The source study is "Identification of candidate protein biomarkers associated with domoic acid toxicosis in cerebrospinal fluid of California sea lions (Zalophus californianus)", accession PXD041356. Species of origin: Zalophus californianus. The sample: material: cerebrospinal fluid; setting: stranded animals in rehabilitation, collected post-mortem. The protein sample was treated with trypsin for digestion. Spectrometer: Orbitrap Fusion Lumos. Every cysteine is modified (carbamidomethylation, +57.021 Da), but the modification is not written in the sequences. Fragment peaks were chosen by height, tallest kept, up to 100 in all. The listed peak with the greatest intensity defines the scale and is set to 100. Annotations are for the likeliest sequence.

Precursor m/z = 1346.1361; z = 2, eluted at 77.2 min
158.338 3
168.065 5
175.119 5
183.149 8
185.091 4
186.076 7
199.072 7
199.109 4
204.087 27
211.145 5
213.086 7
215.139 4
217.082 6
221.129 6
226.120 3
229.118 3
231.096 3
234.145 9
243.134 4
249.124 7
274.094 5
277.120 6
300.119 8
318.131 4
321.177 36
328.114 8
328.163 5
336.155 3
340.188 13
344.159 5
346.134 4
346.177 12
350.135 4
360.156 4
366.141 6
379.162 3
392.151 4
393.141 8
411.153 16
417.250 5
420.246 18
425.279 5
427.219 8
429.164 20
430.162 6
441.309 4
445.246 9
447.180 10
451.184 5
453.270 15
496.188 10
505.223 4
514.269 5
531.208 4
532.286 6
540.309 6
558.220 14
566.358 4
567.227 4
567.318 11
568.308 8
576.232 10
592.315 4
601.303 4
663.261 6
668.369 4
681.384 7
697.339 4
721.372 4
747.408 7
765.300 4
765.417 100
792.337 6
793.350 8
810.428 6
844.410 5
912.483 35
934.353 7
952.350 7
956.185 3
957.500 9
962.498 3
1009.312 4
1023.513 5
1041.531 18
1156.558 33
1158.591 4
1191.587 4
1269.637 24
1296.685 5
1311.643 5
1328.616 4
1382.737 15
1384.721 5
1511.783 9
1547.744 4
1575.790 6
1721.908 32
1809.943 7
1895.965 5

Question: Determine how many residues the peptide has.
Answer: 24 amino acid residues.

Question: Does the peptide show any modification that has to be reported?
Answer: The answer is no.

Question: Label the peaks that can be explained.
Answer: 234.145 (y2), 321.177 (y3), 420.246 (y4), 567.318 (y5), 668.369 (y6), 765.417 (y7), 912.483 (y8), 1041.531 (y9), 1156.558 (y10), 1269.637 (y11), 1382.737 (y12), 1511.783 (y13), 1721.908 (y15), 1895.965 (y17), 217.082 (b2), 447.180 (b4), 747.408 (y7-H2O), 1023.513 (y9-H2O), 199.072 (b2-H2O), 328.114 (b3-H2O), 429.164 (b4-H2O), 576.232 (b5-H2O), 663.261 (b6-H2O), 952.350 (b9-H2O), 318.131 (a3), 183.149 (internal-PI-CO), 185.091 (internal-SP), 199.109 (internal-PT), 211.145 (internal-PI), 215.139 (internal-IE-CO), 221.129 (internal-TF-CO), 229.118 (internal-ID), 243.134 (internal-IE), 249.124 (internal-TF), 277.120 (internal-EF), 336.155 (internal-TFS), 340.188 (internal-PIE), 346.177 (internal-FPT), 350.135 (internal-FSD), 427.219 (internal-SPIE), 445.246 (internal-PTFV), 451.184 (internal-TFSD), 453.270 (internal-PIEI), 566.358 (internal-PIEII), 681.384 (internal-PIEIID)

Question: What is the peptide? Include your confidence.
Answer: ESETFSDSSPIEIIDEFPTFVSSK (99%)

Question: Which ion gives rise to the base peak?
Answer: m/z 765.417: y7, the last 7 residues (PTFVSSK), charge 1+.

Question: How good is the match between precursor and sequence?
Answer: The error is +3.3 ppm, given a calculated m/z of 1346.1316.

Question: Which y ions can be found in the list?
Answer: y2, y3, y4, y5, y6, y7, y8, y9, y10, y11, y12, y13, y15 and y17.